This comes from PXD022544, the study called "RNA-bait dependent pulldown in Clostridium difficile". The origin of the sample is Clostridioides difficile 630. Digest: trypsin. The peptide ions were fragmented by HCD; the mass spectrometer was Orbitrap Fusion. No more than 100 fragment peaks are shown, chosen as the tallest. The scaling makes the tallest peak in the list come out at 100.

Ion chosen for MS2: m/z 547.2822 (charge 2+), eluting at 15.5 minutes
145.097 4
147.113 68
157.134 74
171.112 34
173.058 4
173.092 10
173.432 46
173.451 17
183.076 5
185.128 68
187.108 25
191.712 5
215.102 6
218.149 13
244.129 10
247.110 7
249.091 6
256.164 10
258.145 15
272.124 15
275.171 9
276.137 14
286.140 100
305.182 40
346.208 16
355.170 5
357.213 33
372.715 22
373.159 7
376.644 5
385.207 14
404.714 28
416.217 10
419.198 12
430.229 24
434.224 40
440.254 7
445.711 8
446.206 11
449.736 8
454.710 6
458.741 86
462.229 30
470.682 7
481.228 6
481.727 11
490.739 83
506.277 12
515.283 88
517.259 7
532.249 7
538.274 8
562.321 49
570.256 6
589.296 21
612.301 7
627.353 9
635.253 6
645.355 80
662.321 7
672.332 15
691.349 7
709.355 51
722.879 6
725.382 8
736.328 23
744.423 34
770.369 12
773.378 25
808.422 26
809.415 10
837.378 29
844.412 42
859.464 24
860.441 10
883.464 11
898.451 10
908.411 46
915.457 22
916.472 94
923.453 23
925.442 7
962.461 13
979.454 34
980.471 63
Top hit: LGDVM(ox)KESAK (99%)
Share of listed intensity explained: 58% | Bond coverage: 9 of 9 | Protein match: Lon protease (lon, Q180E4) | Position in protein: 637-646 | Observed mass: 1092.550 Da
Ion assignments:
y1	147.113
b2	171.112
y2	218.149
a3	258.145
internal GDV	272.124
b3	286.140
y3	305.182
y7-CH4SO++	372.715
b4	385.207
y7++	404.714
y4-H2O	416.217
y8-CH4SO++	430.229
y4	434.224
y9-CH4SO++	458.741
y8++	462.229
y9++	490.739
p-CH4SO++	515.283
b5	532.249
p-H2O++	538.274
y5	562.321
y6-CH4SO	645.355
y6-H2O	691.349
y6	709.355
b7-CH4SO	725.382
y7-CH4SO	744.423
y7	808.422
y9-CH4SO	916.472
y8	923.453
y9-H2O	962.461
y9	980.471
Probable co-eluting peptide: IAATM(ox)ENAQK, 2+, precursor 546.77. Ions: b2 185.128, b3 256.164, y2 275.171, y3 346.208, b4 357.213, y5 589.296, y6 736.328, y7 837.378, y8 908.411, y9 979.454